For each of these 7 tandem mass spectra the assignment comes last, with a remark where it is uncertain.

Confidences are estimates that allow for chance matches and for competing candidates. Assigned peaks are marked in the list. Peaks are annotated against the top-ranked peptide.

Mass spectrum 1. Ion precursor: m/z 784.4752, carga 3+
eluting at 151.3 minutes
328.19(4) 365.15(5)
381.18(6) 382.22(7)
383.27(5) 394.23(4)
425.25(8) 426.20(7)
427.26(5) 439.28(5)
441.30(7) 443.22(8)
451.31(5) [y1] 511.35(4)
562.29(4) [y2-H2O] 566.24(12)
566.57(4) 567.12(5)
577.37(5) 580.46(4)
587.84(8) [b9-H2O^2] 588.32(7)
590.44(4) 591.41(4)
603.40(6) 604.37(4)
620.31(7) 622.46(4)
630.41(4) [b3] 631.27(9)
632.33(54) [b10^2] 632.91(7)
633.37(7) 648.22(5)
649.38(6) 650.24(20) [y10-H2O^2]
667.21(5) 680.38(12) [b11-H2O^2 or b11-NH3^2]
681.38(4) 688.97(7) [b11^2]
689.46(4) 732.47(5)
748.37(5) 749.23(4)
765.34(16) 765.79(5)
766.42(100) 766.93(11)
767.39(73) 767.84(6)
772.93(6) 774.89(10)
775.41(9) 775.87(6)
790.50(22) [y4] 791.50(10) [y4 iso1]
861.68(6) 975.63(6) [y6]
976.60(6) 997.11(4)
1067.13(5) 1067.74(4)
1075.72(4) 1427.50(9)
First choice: [+304.2054]-LVLGLSFSAALNAPIEK[+304.2054], 0.75

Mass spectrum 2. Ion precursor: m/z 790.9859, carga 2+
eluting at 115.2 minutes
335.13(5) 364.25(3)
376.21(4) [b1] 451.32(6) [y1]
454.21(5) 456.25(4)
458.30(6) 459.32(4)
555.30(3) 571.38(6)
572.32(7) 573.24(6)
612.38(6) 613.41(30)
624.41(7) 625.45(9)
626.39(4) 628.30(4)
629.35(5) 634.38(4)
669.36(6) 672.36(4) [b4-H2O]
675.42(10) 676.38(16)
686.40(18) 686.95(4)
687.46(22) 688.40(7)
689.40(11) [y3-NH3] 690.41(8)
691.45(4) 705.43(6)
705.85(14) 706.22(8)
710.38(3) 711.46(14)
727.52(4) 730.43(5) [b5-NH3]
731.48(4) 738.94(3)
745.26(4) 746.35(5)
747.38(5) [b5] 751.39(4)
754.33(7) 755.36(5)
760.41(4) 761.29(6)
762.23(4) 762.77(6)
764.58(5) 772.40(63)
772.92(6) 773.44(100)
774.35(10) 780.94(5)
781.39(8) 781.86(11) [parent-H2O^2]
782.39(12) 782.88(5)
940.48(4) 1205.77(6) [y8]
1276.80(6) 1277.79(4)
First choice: [+304.2054]-AASRGQVRK[+304.2054], 0.30 / [+304.2054]-AALQELLSK[+304.2054], 0.10
More than one sequence is compatible with the scan.

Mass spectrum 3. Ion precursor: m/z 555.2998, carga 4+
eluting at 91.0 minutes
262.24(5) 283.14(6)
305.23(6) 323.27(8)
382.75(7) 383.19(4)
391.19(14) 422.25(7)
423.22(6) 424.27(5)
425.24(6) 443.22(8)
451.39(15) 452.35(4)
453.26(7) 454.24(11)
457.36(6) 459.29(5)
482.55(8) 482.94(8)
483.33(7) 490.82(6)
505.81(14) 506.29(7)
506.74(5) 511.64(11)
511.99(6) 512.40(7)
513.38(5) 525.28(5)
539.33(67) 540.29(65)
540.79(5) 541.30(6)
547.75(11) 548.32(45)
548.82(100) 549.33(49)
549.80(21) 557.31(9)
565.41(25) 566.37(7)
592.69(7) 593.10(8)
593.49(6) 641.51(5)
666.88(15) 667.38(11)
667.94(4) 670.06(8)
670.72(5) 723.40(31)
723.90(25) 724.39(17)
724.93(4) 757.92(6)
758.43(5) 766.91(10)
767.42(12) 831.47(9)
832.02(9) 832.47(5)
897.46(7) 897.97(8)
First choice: unidentified

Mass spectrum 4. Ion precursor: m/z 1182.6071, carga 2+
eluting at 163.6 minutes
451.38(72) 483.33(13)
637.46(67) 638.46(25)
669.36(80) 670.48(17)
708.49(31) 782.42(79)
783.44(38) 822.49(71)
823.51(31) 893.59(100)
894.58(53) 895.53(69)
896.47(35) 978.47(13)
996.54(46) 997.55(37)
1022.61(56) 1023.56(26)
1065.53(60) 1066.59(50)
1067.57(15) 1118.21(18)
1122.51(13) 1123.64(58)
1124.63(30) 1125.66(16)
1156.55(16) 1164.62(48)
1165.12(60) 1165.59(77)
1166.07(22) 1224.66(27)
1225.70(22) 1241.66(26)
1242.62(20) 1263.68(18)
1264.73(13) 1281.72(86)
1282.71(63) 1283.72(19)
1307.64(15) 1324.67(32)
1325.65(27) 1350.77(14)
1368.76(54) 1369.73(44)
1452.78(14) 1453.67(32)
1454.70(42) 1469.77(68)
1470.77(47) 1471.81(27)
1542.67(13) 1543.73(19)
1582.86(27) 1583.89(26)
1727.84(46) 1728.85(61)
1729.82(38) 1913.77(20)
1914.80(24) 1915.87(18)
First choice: unknown

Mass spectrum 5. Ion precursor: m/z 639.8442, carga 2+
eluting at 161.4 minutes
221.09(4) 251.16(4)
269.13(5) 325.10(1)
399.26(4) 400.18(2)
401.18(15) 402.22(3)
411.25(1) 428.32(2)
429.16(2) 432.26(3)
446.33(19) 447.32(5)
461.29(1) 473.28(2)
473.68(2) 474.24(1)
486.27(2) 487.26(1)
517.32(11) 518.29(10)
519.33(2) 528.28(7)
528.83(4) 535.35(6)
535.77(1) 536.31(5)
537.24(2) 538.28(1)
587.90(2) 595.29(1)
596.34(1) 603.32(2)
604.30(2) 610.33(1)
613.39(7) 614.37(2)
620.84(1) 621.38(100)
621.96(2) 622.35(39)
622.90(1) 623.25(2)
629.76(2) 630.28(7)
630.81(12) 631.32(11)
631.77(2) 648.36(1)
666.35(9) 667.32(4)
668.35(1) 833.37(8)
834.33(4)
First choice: unknown

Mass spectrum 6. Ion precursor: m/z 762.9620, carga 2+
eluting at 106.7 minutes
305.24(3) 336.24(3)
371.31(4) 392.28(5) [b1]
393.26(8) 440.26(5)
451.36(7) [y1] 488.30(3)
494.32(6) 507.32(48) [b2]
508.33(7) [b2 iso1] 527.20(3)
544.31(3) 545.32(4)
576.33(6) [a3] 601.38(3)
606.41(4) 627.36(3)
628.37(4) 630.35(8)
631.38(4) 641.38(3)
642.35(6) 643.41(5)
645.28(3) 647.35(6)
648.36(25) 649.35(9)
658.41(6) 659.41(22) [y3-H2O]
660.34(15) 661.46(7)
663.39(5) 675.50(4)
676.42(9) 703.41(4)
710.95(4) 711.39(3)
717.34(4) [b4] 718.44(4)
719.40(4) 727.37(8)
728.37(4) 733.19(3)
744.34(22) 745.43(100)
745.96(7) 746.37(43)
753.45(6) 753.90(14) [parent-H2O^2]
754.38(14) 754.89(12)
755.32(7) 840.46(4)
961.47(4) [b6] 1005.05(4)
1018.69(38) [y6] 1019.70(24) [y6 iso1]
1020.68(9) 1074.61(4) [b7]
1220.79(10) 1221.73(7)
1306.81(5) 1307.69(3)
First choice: [+304.2054]-SDPIMLLK[+304.2054], 0.35

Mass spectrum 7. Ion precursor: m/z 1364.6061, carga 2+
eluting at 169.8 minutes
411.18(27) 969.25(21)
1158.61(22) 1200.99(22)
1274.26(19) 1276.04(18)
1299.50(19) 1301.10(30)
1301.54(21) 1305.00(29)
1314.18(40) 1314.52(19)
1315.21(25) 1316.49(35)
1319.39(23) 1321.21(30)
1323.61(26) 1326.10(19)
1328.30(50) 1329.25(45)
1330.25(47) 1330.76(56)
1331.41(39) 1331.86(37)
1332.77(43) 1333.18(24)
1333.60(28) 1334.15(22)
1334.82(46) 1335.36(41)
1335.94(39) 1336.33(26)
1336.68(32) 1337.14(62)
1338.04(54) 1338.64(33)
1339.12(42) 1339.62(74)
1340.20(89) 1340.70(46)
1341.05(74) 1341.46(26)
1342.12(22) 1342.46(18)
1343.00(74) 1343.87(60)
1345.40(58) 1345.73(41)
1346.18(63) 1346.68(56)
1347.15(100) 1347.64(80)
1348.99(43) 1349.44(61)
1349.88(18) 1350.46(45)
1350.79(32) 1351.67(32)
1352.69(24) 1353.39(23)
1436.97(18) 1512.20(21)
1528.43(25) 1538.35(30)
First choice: no peptide assigned

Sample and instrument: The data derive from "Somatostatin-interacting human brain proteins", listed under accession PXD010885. Organism(s): Homo sapiens. Sample details: material: brain frontal lobe extract; clinical group: non-dementia postmortem; extract: streptavidin affinity capture eluate with biotinylated somatostatin peptide baits; mixed baits: SST28, SST14, SST14Δ7–10 control. The enzyme used for digestion was trypsin. Acquisition: CID on Orbitrap Fusion ETD. Fragment tolerance: 0.5 m/z.